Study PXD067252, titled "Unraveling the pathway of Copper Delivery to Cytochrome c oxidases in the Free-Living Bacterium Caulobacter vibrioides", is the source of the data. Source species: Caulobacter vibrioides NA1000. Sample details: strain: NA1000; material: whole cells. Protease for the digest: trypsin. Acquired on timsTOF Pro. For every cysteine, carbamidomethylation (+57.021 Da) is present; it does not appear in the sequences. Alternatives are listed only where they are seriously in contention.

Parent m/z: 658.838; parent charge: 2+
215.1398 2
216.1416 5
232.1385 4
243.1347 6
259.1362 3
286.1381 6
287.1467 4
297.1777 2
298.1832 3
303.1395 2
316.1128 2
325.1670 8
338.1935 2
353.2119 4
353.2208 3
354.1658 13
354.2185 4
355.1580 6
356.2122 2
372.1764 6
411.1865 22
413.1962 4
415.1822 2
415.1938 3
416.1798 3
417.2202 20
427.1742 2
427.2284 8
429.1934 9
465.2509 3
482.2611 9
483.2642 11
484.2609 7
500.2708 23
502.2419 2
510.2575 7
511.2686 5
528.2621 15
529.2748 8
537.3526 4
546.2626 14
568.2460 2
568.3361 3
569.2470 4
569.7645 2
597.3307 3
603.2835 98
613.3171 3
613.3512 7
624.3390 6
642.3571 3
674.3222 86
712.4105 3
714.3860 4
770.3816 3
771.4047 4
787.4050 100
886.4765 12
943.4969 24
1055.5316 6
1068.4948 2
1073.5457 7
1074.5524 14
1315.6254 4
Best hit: SGVRIEGADAWR - 60%
Measured neutral mass: 1315.661 Da
Peak identities:
  1073.5457 y9
  624.3390 b6-H2O
  1055.5316 y9-H2O
  642.3571 b6
Another precursor seems to contribute: ELEGVLAGEGQGR (2+), giving y2 232.1385, b2 243.1347, b3 372.1764, y4 417.2202, y5 546.2626, y6 603.2835, y7 674.3222, y8 787.4050, y9 886.4765, y10 943.4969